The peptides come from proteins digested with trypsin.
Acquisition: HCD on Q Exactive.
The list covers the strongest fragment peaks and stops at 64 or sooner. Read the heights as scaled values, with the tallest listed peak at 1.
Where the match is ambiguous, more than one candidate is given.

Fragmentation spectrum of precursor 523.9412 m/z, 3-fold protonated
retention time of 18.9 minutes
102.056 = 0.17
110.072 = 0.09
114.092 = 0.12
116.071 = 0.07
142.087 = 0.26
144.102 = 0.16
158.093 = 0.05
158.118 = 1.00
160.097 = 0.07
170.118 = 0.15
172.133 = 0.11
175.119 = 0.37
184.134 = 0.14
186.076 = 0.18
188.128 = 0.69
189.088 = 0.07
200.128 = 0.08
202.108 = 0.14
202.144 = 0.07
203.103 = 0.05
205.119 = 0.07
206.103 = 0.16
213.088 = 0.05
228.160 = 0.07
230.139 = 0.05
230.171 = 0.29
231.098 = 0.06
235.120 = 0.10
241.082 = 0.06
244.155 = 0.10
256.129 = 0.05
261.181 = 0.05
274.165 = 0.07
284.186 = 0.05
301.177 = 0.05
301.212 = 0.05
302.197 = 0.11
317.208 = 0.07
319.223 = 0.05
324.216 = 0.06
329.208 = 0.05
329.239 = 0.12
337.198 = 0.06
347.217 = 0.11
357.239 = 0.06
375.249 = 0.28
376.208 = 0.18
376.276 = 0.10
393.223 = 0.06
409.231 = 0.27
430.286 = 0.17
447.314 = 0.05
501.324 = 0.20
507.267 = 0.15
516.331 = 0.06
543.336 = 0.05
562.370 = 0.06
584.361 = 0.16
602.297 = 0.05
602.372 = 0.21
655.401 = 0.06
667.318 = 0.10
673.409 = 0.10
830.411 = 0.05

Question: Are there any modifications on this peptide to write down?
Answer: Yes, the peptide has a TMT 6/10/11-plex tag on the N-terminus.

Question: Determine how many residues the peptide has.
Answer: 12 residues.

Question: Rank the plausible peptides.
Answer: [+229.1629]-VTATATEEEPHR (99%)

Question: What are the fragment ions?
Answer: y1 = 175.119, y3 = 409.231, y3 2+ = 205.119, y5 = 667.318, b1 = 329.239, b2 = 430.286, b3 = 501.324, b4 = 602.372, b5 = 673.409, y1-NH3 = 158.093, b4-H2O = 584.361, b5-H2O = 655.401, E immonium = 102.056, H immonium = 110.072, tag ion = 230.171